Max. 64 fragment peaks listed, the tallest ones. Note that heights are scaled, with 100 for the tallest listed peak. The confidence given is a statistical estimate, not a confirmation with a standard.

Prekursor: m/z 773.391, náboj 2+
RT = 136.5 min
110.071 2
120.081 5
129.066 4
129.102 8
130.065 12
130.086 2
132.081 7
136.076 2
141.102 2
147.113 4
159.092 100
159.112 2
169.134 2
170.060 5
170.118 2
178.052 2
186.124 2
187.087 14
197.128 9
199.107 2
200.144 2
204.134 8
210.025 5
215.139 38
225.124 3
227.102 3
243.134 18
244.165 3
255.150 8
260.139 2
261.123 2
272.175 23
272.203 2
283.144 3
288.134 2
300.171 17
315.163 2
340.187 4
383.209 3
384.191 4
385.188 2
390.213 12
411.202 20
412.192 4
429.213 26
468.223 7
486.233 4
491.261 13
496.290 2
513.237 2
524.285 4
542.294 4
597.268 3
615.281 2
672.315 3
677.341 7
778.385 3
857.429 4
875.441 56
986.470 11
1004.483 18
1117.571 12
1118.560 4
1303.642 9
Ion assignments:
129.102	y1-H2O
130.086	y1-NH3
147.113	y1
159.092	W immonium
186.124	y2-H2O
199.107	PT internal
204.134	y2
215.139	a2
225.124	b2-H2O
227.102	EP internal
243.134	b2
260.139	TW-CO internal
272.175	IW-CO internal
288.134	TW internal
300.171	IW internal
340.187	LEP internal
385.188	PTW internal
390.213	y3
411.202	b3-H2O
429.213	b3
486.233	PTWT internal
491.261	y4
524.285	b4-H2O
542.294	b4
672.315	PTWTW internal
677.341	y5
778.385	y6
857.429	y7-H2O
875.441	y7
986.470	y8-H2O
1004.483	y8
1117.571	y9
1303.642	y10
ID: EIWLEPTWTWGK
Match confidence: 0.99
Modified residues: none | Chemical formula: C76H104N16O19 | Theoretical neutral mass: 1544.7664 Da | Matched intensity: 78% | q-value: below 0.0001 | Protein match: Uncharacterized protein (LtaPh_3120600, A0A640KP81) | Protein positions: 100-111 | Measured neutral mass: 1544.767 Da | Order not fixed by the main ion series: E1-I2

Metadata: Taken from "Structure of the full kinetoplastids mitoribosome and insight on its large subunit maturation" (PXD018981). The study's record names Leishmania tarentolae and Trypanosoma cruzi cruzi. Proteolysis: trypsin. Note that the data were acquired on Q Exactive with HCD fragmentation.